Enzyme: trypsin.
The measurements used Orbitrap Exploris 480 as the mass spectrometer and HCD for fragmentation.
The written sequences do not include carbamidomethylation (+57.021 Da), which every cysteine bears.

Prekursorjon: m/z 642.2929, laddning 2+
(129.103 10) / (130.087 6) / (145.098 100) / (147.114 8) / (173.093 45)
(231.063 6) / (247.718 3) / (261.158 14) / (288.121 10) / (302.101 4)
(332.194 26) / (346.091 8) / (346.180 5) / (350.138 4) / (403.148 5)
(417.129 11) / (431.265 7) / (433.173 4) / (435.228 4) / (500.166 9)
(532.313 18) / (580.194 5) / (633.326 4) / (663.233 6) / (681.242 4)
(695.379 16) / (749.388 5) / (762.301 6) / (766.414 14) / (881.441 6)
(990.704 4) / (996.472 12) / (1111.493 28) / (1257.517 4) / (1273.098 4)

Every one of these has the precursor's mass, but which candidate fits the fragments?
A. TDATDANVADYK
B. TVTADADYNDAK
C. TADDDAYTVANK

Select C (TADDDAYTVANK).

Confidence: high, 99%
Explained peaks: 129.103 [y1-H2O], 130.087 [y1-NH3], 145.098 [a2], 147.114 [y1], 173.093 [b2], 231.063 [int DD], 261.158 [y2], 288.121 [b3], 302.101 [int ADD], 332.194 [y3], 346.091 [int DDD], 350.138 [int DAY], 403.148 [b4], 417.129 [int ADDD], 431.265 [y4], 435.228 [int AYTV], 500.166 [b5-H2O], 532.313 [y5], 695.379 [y6], 749.388 [y7-NH3], 766.414 [y7], 881.441 [y8], 996.472 [y9], 1111.493 [y10]